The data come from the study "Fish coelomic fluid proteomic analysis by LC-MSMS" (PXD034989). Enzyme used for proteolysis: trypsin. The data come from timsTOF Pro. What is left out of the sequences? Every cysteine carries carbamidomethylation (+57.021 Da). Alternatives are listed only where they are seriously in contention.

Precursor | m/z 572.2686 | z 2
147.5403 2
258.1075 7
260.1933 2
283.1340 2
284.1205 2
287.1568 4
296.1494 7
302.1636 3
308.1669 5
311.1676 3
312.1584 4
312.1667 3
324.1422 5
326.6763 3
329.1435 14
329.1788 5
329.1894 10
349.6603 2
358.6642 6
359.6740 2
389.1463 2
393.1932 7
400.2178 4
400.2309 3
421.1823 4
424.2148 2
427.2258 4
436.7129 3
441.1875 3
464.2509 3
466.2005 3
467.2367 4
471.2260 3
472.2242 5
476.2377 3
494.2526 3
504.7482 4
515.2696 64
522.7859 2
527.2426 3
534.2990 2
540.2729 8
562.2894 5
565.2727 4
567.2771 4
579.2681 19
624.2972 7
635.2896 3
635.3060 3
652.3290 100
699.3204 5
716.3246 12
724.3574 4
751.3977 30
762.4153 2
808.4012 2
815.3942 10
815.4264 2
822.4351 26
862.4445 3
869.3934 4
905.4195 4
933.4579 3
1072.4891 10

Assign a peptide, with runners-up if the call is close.
AGEAVHWM(ox)AR
Probability correct: 99%

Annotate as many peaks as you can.
  393.19 y3
  579.27 y4
  716.32 y5
  358.66 y5(2+)
  815.39 y6
  1072.49 y9
  258.11 b3
  329.14 b4
  565.27 b6
  329.19 y3-CH4SO
  515.27 y4-CH4SO
  652.33 y5-CH4SO
  751.40 y6-CH4SO
  822.44 y7-CH4SO
  869.39 y7-NH3
  905.42 b9-CH4SO
  540.27 prec-CH4SO(2+)

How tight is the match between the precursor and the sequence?
Expected m/z 572.2718; deviation -5.6 ppm.

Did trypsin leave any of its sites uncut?
Missed sites: 0.

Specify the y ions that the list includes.
y3, y4, y5, y6 and y9.